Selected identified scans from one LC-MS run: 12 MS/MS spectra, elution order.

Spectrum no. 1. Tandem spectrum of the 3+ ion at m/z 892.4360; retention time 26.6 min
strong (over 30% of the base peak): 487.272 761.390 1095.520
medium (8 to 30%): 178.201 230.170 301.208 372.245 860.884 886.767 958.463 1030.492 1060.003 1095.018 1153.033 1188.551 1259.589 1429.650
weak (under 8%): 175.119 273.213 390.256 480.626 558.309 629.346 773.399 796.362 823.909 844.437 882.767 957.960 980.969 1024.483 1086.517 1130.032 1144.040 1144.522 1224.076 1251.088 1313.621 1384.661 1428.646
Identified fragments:
y1 +R 175.119
y9 761.390
y12 +PGD 1030.492
y27 2+ 1095.018
b1 +[TMT6plex]-A 301.208
b2 +A 372.245
b3 +N[Deamidated] 487.272
b4 +A 558.309
b5 +A 629.346
b7 +SG 773.399
b8 +A 844.437
b21 2+ 957.960
b29 2+ 1251.088
y15-NH3 1313.621
b16-H2O 1384.661
a1 273.213
prec-NH3 3+ 886.767
tag ion 230.170
Putative peptide: [TMT6plex]-AAN[Deamidated]AASGAGGSSAAAGSRPGDGGSLGSGAR (0.90)

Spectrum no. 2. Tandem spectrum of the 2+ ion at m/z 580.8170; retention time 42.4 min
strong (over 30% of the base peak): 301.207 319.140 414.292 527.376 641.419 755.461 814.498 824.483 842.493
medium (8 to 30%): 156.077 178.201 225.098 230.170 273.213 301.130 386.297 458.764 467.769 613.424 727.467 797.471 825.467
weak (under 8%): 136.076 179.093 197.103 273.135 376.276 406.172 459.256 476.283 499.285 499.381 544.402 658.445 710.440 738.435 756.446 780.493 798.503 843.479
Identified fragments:
y2 +HY 319.140
y3 +S 406.172
b1 +[TMT6plex]-A 301.207
b2 +L 414.292
b3 +L 527.376
b4 +N 641.419
b5 +N 755.461
b6 +S 842.493
y2-H2O 301.130
b5-NH3 738.435
b6-H2O 824.483
b6-NH3 825.467
a1 273.213
a2 386.297
a3 499.381
a4 613.424
a5 727.467
a6 814.498
int SH-CO 197.103
int SH 225.098
immonium Y 136.076
tag ion 230.170
Putative peptide: [TMT6plex]-ALLNNSHY (0.99)

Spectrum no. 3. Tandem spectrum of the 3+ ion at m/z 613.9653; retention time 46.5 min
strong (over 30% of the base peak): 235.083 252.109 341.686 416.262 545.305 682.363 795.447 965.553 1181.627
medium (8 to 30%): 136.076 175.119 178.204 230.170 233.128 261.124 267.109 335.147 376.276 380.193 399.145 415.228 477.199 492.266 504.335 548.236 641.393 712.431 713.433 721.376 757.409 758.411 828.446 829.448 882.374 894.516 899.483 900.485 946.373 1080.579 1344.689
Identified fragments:
y1 +R 175.119
y3 +IQ 416.262
y4 +E 545.305
y5 +H 682.363
y5 2+ 341.686
y6 +L 795.447
y7 +V 894.516
y8 +A 965.553
y9 +D 1080.579
y10 +T 1181.627
y11 +Y 1344.689
y12 2+ +P 721.376
b2 +NH 252.109
b3 +M[Oxidation] 399.145
b8 946.373
b2-NH3 235.083
b3-CH4SO 335.147
b8-CH4SO 882.374
int PY-CO 233.128
int PY 261.124
int HE 267.109
int LHE 380.193
int PYTD 477.199
int PYTDA 548.236
immonium Y 136.076
Putative peptide: NHM[Oxidation]PYTDAVLHEIQR (0.99)

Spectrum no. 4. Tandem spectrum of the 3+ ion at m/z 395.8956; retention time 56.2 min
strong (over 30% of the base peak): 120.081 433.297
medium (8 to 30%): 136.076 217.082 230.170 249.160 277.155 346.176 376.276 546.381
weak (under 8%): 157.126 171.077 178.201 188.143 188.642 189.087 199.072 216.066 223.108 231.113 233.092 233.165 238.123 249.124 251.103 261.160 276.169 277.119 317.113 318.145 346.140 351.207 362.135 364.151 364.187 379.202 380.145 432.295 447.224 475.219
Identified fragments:
y1 +K[TMT6plex] 376.276
y1 2+ 188.642
y2 +G 433.297
y3 +L 546.381
b2 +LY 277.155
b3 +S 364.187
b3-H2O 346.176
b4-H2O 475.219
a2 249.160
int SE-CO 189.087
int SE-H2O 199.072
int SE 217.082
int YS-CO 223.108
int YS-H2O 233.092
int FL-CO 233.165
int EF-CO 249.124
int YS 251.103
int FL 261.160
int EF 277.119
int SEF-H2O 346.140
int YSE-H2O 362.135
int SEF 364.151
int YSE 380.145
int EFLG 447.224
immonium F 120.081
immonium Y 136.076
tag ion 230.170
Putative peptide: LYSEFLGK[TMT6plex] (0.95)

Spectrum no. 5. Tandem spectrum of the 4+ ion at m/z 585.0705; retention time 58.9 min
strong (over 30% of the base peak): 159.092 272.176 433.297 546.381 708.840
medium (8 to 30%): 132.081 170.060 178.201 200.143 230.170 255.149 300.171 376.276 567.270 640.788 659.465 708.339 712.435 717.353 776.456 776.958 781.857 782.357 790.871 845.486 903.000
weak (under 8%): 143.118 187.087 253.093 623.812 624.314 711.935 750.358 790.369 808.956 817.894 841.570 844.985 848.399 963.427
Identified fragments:
y1 +K[TMT6plex] 376.276
y2 +G 433.297
y3 +L 546.381
y4 +L 659.465
b2 +WL 300.171
b13 2+ 790.369
y6-CH4SO 841.570
b12-NH3 2+ 708.339
b13-NH3 2+ 781.857
a2 272.176
int DH 253.093
immonium W 159.092
tag ion 230.170
b12-NH3 2+ M+1 708.840
b13-NH3 2+ M+1 782.357
Putative peptide: WLAVDHENVRPDM[Oxidation]VLLGK[TMT6plex] (0.85)

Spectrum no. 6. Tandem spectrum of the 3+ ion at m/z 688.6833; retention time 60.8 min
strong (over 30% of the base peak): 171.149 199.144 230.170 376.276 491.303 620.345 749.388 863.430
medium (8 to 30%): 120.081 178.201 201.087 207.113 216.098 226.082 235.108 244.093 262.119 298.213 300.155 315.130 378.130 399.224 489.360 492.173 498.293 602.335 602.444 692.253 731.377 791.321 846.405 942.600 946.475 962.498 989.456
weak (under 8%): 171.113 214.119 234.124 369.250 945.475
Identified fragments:
y1 +K[TMT6plex] 376.276
y2 +D 491.303
y3 +E 620.345
y4 +E 749.388
y5 +N 863.430
y6 +V 962.498
b2 +VV 199.144
b3 +V 298.213
b4 +A 369.250
b5 +E 498.293
b9 989.456
y3-H2O 602.335
y4-H2O 731.377
y5-NH3 846.405
y6-NH3 945.475
a2 171.149
int VA 171.113
int AE 201.087
int VN 214.119
int EN-CO 216.098
int EN-H2O 226.082
int NF-CO 234.124
int EN 244.093
int NF 262.119
int VAE 300.155
int AEN 315.130
int FDD 378.130
int VVAE 399.224
int NFDD 492.173
immonium F 120.081
tag ion 230.170
y6-NH3 M+1 946.475
Putative peptide: VVVAENFDDIVNEEDK[TMT6plex] (0.99)

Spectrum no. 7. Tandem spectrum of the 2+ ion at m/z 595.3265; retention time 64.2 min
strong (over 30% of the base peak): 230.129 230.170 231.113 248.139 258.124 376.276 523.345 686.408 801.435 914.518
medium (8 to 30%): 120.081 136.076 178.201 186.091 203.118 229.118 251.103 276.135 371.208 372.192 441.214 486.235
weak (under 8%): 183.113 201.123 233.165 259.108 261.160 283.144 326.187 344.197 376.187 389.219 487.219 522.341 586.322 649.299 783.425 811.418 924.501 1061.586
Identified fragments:
y1 +K[TMT6plex] 376.276
y2 +F 523.345
y3 +Y 686.408
y4 +D 801.435
y5 +L 914.518
y6 +F 1061.586
b2 +QF 276.135
b3 +L 389.219
y4-H2O 783.425
b2-H2O 258.124
b2-NH3 259.108
b3-H2O 371.208
b3-NH3 372.192
b4-H2O 486.235
b4-NH3 487.219
b5-H2O 649.299
a2 248.139
prec-H2O 2+ 586.322
int LD-CO 201.123
int LD 229.118
int FL-CO 233.165
int FL 261.160
int FLD 376.187
immonium F 120.081
immonium Y 136.076
tag ion 230.170
Putative peptide: QFLDYFK[TMT6plex] (0.99)

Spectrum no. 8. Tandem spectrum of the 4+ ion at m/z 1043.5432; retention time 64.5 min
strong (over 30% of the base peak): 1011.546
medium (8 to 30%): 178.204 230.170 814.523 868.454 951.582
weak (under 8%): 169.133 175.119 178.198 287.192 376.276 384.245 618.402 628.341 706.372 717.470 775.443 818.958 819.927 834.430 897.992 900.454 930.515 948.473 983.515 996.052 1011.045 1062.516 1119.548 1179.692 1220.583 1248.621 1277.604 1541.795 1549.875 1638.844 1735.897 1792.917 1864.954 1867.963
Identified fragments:
y1 +K[TMT6plex] 376.276
y3 +LE 618.402
y4 +V 717.470
y5 +P 814.523
y6 +H 951.582
y8 +EV 1179.692
y12 1549.875
y12 2+ 775.443
y13 2+ +S 818.958
y15 2+ +SA 897.992
y17 2+ +PV 996.052
b1 +[TMT6plex]-G 287.192
b5 706.372
b6 +Q 834.430
b7 +N 948.473
b8 +N 1062.516
b10 +GT 1220.583
b11 +G 1277.604
tag ion 230.170
Putative peptide: [TMT6plex]-GTGFNQNNGTGSENFGLGVVPVSASPSSVEVHPVLEK[TMT6plex] isolated at M+1 (0.95)

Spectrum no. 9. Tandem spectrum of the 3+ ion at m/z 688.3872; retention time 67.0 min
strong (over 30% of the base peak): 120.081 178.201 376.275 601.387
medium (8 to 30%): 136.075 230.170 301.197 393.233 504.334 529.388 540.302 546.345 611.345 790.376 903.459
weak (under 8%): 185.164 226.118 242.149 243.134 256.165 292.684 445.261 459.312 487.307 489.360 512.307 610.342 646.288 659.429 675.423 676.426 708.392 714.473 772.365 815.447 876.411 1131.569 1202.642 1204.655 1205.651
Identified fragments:
y1 +K[TMT6plex] 376.275
y2 +Q 504.334
y3 +P 601.387
y3 2+ 301.197
y4 +I 714.473
b3 +AAL 256.165
b9 790.376
b10 +I 903.459
b12 +ID 1131.569
y2-NH3 487.307
y3-NH3 2+ 292.684
b9-H2O 772.365
int PQ 226.118
int LAG 242.149
immonium F 120.081
tag ion 230.170
Putative peptide: AALAGGTTM[Oxidation]IIDFAIPQK[TMT6plex] (0.90)

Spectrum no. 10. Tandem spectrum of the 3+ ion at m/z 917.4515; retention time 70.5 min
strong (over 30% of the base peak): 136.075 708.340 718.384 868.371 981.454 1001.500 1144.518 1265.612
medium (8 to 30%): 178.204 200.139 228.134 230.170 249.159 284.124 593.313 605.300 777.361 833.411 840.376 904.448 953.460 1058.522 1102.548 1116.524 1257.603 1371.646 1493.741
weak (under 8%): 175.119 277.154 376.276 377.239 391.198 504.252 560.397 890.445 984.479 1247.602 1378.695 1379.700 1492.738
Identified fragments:
y1 +R 175.119
y4 +QNS 504.252
y5 +T 605.300
y6 +L 718.384
y7 +D 833.411
y8 +A 904.448
y9 +P 1001.500
y10 +T 1102.548
y11 +Y 1265.612
y12 +I 1378.695
y13 +N 1492.738
b1 +[TMT6plex]-F 377.239
b3 +SE 593.313
b4 +D 708.340
b5 +C[Carbamidomethyl] 868.371
b6 +L 981.454
b7 +Y 1144.518
b8 +L 1257.603
b9 +N 1371.646
y9-NH3 984.479
y11-H2O 1247.602
a5 840.376
a6 953.460
a7 1116.524
int LN-CO 200.139
int LN 228.134
int LY-CO 249.159
int LY 277.154
int PAD 284.124
int YLN 391.198
immonium Y 136.075
tag ion 230.170
y12 M+1 1379.700
y13 M+1 1493.741
Putative peptide: [TMT6plex]-FSEDC[Carbamidomethyl]LYLNIYTPADLTQNSR isolated at M+1 (0.99)

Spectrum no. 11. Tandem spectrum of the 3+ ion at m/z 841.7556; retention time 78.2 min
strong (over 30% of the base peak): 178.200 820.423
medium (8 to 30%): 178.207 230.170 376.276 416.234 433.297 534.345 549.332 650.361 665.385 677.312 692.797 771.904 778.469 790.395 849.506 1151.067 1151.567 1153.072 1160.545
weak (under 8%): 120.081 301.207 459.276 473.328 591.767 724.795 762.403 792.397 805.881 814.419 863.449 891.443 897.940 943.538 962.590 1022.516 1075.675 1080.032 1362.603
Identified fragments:
y1 +K[TMT6plex] 376.276
y2 +G 433.297
y3 +T 534.345
y4 +M 665.385
y5 +L 778.469
y6 +A 849.506
y7 +L 962.590
y8 +L 1075.675
y10 2+ +SD[Cation:Na] 650.361
b1 +[TMT6plex]-A 301.207
b2 +D 416.234
b4 +C[Carbamidomethyl]T 677.312
b5 +I 790.395
b6 +T 891.443
b9-CH4SO 1160.545
a5 762.403
a6 863.449
prec-CH4SO 3+ 820.423
tag ion 230.170
Putative peptide: [TMT6plex]-ADC[Carbamidomethyl]TITM[Oxidation]ADSDLLALMTGK[TMT6plex] with a sodium ion in place of a proton (+21.982 Da); the site is not settled (0.90)

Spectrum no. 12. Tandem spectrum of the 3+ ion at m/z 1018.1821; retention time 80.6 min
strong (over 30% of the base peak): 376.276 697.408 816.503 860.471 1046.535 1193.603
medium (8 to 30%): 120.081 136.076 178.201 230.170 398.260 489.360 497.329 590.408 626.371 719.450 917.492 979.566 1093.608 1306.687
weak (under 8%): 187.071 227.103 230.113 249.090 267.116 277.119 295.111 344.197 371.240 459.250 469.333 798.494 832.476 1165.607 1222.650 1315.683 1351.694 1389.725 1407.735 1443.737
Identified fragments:
y1 +K[TMT6plex] 376.276
y2 +L 489.360
y3 +T 590.408
y4 +E 719.450
y5 +P 816.503
y6 +Y 979.566
y7 +N 1093.608
y8 +E 1222.650
y9 +E 1351.694
b2 +[TMT6plex]-PA 398.260
b3 +V 497.329
b4 +E 626.371
b5 +A 697.408
b6 +Y 860.471
b7 +G 917.492
b8 +E 1046.535
b9 +F 1193.603
b10 +L 1306.687
b11 +T 1407.735
y5-H2O 798.494
b11-H2O 1389.725
a3 469.333
a6 832.476
a9 1165.607
int GE 187.071
int PE 227.103
int TM[Oxidation] 249.090
int M[Oxidation]F-CO 267.116
int EF 277.119
int M[Oxidation]F 295.111
immonium F 120.081
immonium Y 136.076
tag ion 230.170
Putative peptide: [TMT6plex]-PAVEAYGEFLTM[Oxidation]FEENYPETLK[TMT6plex] (0.99)

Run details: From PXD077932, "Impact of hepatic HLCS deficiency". Sample species: Mus musculus. Experimental condition: run type: fraction series; material: liver; genotype: Hlcs floxed; time: 24 h fasted; tmt mix: eGFP-injected control and iCre-injected Hlcs liver knockout; fraction: 5. Digestion: trypsin. Instrument: Orbitrap Fusion Lumos (fragmentation by HCD).